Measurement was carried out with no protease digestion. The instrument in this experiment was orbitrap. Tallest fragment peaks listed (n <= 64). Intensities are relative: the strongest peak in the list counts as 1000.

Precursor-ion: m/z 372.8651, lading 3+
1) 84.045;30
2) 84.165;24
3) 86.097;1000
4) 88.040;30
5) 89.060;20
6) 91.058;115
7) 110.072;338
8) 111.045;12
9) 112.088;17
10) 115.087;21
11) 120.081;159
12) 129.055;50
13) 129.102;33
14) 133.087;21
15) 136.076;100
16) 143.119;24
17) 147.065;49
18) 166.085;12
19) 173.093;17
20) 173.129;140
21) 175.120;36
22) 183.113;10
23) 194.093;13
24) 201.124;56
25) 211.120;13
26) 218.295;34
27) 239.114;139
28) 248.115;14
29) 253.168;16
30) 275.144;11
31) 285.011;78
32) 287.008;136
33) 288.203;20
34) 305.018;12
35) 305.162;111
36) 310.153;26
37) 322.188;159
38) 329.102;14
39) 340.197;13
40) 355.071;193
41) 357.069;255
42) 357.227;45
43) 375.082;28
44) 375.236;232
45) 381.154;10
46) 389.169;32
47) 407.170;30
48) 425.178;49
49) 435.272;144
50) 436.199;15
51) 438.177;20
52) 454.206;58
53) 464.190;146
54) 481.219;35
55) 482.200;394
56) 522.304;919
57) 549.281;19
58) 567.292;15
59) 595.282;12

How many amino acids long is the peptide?
10 residues in total.

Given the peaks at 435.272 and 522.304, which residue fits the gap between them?
The match is serine (S): gap 87.032, residue mass 87.032.

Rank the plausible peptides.
* HTADGISIRF (99%)

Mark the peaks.
166.085 → y1+
322.188 → y2+
435.272 → y3+
522.304 → y4+
239.114 → b2+
310.153 → b3+
425.178 → b4+
482.200 → b5+
595.282 → b6+
305.162 → y2-NH3+
407.170 → b4-H2O+
464.190 → b5-H2O+
211.120 → a2+
454.206 → a5+
567.292 → a6+
173.093 → internal-TA
173.129 → internal-IS-CO
183.113 → internal-IS-H2O
201.124 → internal-IS
357.227 → internal-SIR
86.097 → Imm-L/I
88.040 → Imm-D
110.072 → Imm-H
112.088 → Imm-R-NH3
120.081 → Imm-F

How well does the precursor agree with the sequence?
Expected m/z 372.8647; deviation +1.0 ppm.

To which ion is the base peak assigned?
That peak, m/z 86.097, is Imm-L/I: the immonium ion of leucine or isoleucine.